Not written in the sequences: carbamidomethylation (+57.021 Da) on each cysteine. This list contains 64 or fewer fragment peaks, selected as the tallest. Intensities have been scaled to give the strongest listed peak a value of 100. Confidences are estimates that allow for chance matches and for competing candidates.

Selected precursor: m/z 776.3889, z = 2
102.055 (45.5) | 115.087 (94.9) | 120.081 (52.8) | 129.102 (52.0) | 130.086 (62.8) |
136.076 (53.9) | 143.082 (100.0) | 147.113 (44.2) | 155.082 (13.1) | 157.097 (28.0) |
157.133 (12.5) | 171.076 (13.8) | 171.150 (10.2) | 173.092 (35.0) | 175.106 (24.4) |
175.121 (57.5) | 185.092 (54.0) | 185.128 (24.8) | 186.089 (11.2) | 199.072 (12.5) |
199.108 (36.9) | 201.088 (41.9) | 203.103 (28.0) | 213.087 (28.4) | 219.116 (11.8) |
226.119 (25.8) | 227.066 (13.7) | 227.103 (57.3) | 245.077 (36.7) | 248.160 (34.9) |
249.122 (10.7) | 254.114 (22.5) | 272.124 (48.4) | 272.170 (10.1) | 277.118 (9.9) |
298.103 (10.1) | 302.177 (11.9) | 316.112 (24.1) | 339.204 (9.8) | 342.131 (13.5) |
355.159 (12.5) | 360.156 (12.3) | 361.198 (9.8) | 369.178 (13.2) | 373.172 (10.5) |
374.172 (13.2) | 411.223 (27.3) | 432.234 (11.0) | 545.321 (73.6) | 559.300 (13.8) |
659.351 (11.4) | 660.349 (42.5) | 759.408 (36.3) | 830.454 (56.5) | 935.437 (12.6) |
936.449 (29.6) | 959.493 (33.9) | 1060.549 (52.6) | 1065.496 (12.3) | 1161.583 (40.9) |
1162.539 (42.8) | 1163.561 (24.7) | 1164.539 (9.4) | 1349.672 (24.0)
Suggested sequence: TTSTTTEAVDLAWR
Estimated confidence: 0.99
Formula: C66H106N18O25
Mass error: +3.6 ppm
Explained intensity: 34%
Bonds covered: 11 of 13
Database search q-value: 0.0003
Protein: Proteasome activator PA28 C-terminal domain-containing protein (PTTT1_LOCUS15450, A0A8J9X5A7)
Protein positions: 175-188
Peak identities:
- 175.121: y1
- 361.198: y2
- 432.234: y3
- 545.321: y4
- 660.349: y5
- 759.408: y6
- 830.454: y7
- 959.493: y8
- 1060.549: y9
- 1161.583: y10
- 1349.672: y12
- 203.103: b2
- 185.092: b2-H2O
- 272.124: b3-H2O
- 373.172: b4-H2O
- 175.106: a2
- 102.055: Imm-E

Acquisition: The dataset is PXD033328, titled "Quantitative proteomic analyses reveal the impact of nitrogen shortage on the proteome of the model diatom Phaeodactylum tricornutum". Organism of origin: Phaeodactylum tricornutum. The sample was digested using trypsin. These are HCD spectra acquired on Q Exactive HF.